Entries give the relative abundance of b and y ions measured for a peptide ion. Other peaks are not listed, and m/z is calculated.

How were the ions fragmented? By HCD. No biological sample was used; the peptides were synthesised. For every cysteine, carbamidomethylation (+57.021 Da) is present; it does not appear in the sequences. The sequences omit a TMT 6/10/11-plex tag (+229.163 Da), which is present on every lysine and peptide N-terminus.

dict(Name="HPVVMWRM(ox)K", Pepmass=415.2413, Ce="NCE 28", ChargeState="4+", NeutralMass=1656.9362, ms2=[(184.118, 12, "b1^2+"), (232.645, 5, "b2^2+"), (282.179, 17, "b3^2+"), (331.713, 7, "b4^2+"), (367.229, 100, "b1"), (376.276, 6, "y1"), (379.218, 1, "b7^3+"), (397.233, 2, "b5^2+"), (431.245, 46, "y8^3+"), (433.249, 7, "y4^2+"), (464.282, 2, "b2"), (498.770, 29, "y5^2+"), (523.311, 2, "y2"), (548.304, 98, "y6^2+"), (563.350, 5, "b3"), (597.838, 21, "y7^2+"), (646.364, 8, "y8^2+"), (662.419, 2, "b4")])

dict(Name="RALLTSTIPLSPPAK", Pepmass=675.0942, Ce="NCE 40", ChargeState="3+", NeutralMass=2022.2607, ms2=[(272.686, 35, "y3^2+"), (285.700, 1, "b3^2+"), (321.213, 45, "y4^2+"), (342.242, 2, "b4^2+"), (376.276, 36, "y1"), (386.271, 5, "b1"), (392.766, 5, "b5^2+"), (436.282, 13, "b6^2+"), (447.313, 27, "y2"), (457.308, 3, "b2"), (469.797, 1, "y7^2+"), (486.806, 35, "b7^2+"), (543.348, 19, "b8^2+"), (544.366, 100, "y3"), (570.393, 3, "b3"), (591.874, 6, "b9^2+"), (641.418, 93, "y4"), (648.416, 1, "b10^2+"), (683.477, 3, "b4"), (728.450, 31, "y5"), (784.524, 2, "b5"), (841.534, 5, "y6"), (871.556, 6, "b6"), (938.587, 15, "y7"), (972.604, 32, "b7"), (1051.671, 1, "y8"), (1085.688, 15, "b8"), (1295.825, 1, "b10"), (1382.857, 2, "b11")])

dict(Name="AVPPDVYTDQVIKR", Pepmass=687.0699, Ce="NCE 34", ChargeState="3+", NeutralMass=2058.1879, ms2=[(175.119, 14, "y1"), (266.692, 1, "y2^2+"), (301.207, 46, "b1"), (323.234, 2, "y3^2+"), (372.768, 3, "y4^2+"), (400.276, 83, "b2"), (436.798, 63, "y5^2+"), (494.311, 3, "y6^2+"), (497.328, 2, "b3"), (532.377, 2, "y2"), (544.835, 3, "y7^2+"), (626.367, 6, "y8^2+"), (645.461, 3, "y3"), (675.901, 45, "y9^2+"), (709.408, 29, "b5"), (733.414, 6, "y10^2+"), (744.529, 2, "y4"), (781.941, 16, "y11^2+"), (808.477, 13, "b6"), (830.467, 100, "y12^2+"), (872.588, 5, "y5"), (880.001, 10, "y13^2+"), (943.045, 5, "b13^2+"), (971.540, 3, "b7"), (987.615, 3, "y6"), (1088.662, 3, "y7"), (1187.615, 4, "b9"), (1251.726, 2, "y8"), (1562.874, 1, "y11")])

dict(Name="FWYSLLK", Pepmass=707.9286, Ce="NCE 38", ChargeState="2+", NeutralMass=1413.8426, ms2=[(376.276, 75, "y1"), (377.239, 100, "b1"), (489.360, 46, "y2"), (563.318, 52, "b2"), (602.444, 23, "y3"), (689.476, 55, "y4"), (726.381, 31, "b3"), (813.413, 33, "b4"), (852.539, 40, "y5"), (926.497, 27, "b5"), (1038.619, 34, "y6"), (1039.581, 28, "b6")])

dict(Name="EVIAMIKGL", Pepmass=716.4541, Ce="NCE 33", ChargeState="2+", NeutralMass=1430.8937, ms2=[(359.213, 87, "b1"), (458.281, 88, "b2"), (546.381, 52, "y3"), (571.365, 61, "b3"), (622.396, 100, "b7^2+"), (642.402, 53, "b4"), (650.907, 34, "b8^2+"), (659.465, 33, "y4"), (773.443, 43, "b5"), (790.506, 33, "y5"), (861.543, 54, "y6"), (886.527, 28, "b6"), (974.627, 39, "y7"), (1073.695, 30, "y8")])

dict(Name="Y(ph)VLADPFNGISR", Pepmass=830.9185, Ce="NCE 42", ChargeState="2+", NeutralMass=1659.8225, ms2=[(175.119, 21, "y1"), (262.151, 8, "y2"), (375.235, 2, "y3"), (432.257, 9, "y4"), (473.200, 39, "b1"), (545.288, 2, "y10^2+"), (546.299, 4, "y5"), (572.268, 20, "b2"), (685.352, 17, "b3"), (693.368, 2, "y6"), (756.389, 13, "b4"), (790.421, 100, "y7"), (871.416, 40, "b5"), (905.448, 1, "y8"), (976.485, 1, "y9"), (1089.569, 2, "y10"), (1188.637, 1, "y11")])

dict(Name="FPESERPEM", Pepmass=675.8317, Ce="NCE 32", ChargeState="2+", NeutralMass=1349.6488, ms2=[(150.058, 1, "y1"), (376.154, 14, "y3"), (377.239, 45, "b1"), (488.258, 34, "b6^2+"), (532.255, 9, "y4"), (536.785, 2, "b7^2+"), (601.306, 16, "b8^2+"), (603.334, 15, "b3"), (690.366, 8, "b4"), (748.329, 19, "y6"), (819.409, 15, "b5"), (877.372, 4, "y7"), (974.425, 100, "y8")])

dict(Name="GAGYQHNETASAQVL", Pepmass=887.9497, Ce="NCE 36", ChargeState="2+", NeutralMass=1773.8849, ms2=[(132.102, 6, "y1"), (231.170, 3, "y2"), (287.192, 3, "b1"), (358.229, 4, "b2"), (359.229, 2, "y3"), (415.250, 8, "b3"), (479.241, 77, "b7^2+"), (543.762, 100, "b8^2+"), (578.314, 25, "b4"), (594.286, 61, "b9^2+"), (629.804, 42, "b10^2+"), (673.320, 33, "b11^2+"), (706.372, 77, "b5"), (708.839, 19, "b12^2+"), (709.339, 8, "y13^2+"), (772.868, 21, "b13^2+"), (822.402, 3, "b14^2+"), (843.431, 31, "b6"), (957.474, 11, "b7"), (1086.517, 9, "b8"), (1187.564, 4, "b9"), (1258.601, 4, "b10"), (1345.633, 3, "b11"), (1416.671, 2, "b12")])

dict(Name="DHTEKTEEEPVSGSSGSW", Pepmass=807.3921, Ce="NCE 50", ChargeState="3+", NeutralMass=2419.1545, ms2=[(205.097, 87, "y1"), (241.632, 11, "b2^2+"), (292.129, 27, "y2"), (292.156, 3, "b3^2+"), (345.197, 100, "b1"), (356.677, 4, "b4^2+"), (482.256, 35, "b2"), (535.306, 14, "b5^2+"), (583.304, 11, "b3"), (585.830, 7, "b6^2+"), (650.351, 18, "b7^2+"), (712.346, 16, "b4"), (714.872, 17, "b8^2+"), (779.393, 8, "b9^2+"), (827.920, 2, "b10^2+"), (1069.604, 1, "b5")])

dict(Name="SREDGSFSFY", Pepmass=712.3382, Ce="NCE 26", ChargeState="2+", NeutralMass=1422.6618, ms2=[(182.081, 19, "y1"), (329.150, 28, "y2"), (387.701, 2, "b5^2+"), (416.182, 4, "y3"), (431.217, 8, "b6^2+"), (473.303, 3, "b2"), (504.751, 20, "b7^2+"), (548.267, 83, "b8^2+"), (602.346, 3, "b3"), (621.801, 100, "b9^2+"), (707.304, 6, "y6"), (717.373, 42, "b4"), (774.394, 3, "b5"), (861.426, 6, "b6"), (1008.495, 15, "b7"), (1095.527, 31, "b8"), (1107.474, 2, "y9"), (1242.595, 11, "b9")])

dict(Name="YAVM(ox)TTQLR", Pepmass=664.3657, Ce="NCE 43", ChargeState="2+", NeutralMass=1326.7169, ms2=[(175.119, 100, "y1"), (288.203, 11, "y2"), (393.234, 75, "b1"), (416.262, 22, "y3"), (464.271, 94, "b2"), (517.309, 55, "y4"), (563.339, 68, "b3"), (618.357, 24, "y5"), (710.374, 7, "b4")])

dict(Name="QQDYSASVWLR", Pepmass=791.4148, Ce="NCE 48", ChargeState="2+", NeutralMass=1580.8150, ms2=[(175.119, 100, "y1"), (288.203, 14, "y2"), (358.229, 55, "b1"), (474.282, 11, "y3"), (486.287, 19, "b2"), (573.351, 4, "y4"), (601.314, 75, "b3"), (660.383, 2, "y5"), (764.378, 15, "b4"), (851.410, 18, "b5"), (922.447, 10, "b6"), (981.515, 11, "y8"), (1009.479, 7, "b7")])

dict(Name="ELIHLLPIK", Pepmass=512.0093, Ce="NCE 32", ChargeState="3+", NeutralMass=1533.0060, ms2=[(293.710, 23, "y3^2+"), (350.252, 3, "y4^2+"), (361.724, 100, "b4^2+"), (376.276, 13, "y1"), (418.266, 47, "b5^2+"), (472.297, 3, "b2"), (474.808, 10, "b6^2+"), (489.360, 8, "y2"), (585.381, 28, "b3"), (586.413, 86, "y3"), (588.408, 2, "y8^2+"), (699.497, 12, "y4"), (722.440, 16, "b4"), (812.581, 3, "y5"), (835.524, 6, "b5"), (948.608, 4, "b6")])

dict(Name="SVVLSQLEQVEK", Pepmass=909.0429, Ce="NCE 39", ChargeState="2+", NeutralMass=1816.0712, ms2=[(317.202, 54, "b1"), (376.276, 63, "y1"), (416.271, 89, "b2"), (505.318, 44, "y2"), (515.339, 100, "b3"), (604.387, 29, "y3"), (628.423, 52, "b4"), (715.455, 29, "b5"), (732.445, 30, "y4"), (843.514, 35, "b6"), (861.488, 26, "y5"), (956.598, 19, "b7"), (974.572, 19, "y6"), (1085.640, 24, "b8"), (1102.631, 13, "y7"), (1189.663, 27, "y8"), (1213.699, 11, "b9"), (1302.747, 16, "y9"), (1312.767, 7, "b10"), (1401.815, 8, "y10"), (1441.810, 5, "b11"), (1500.883, 3, "y11")])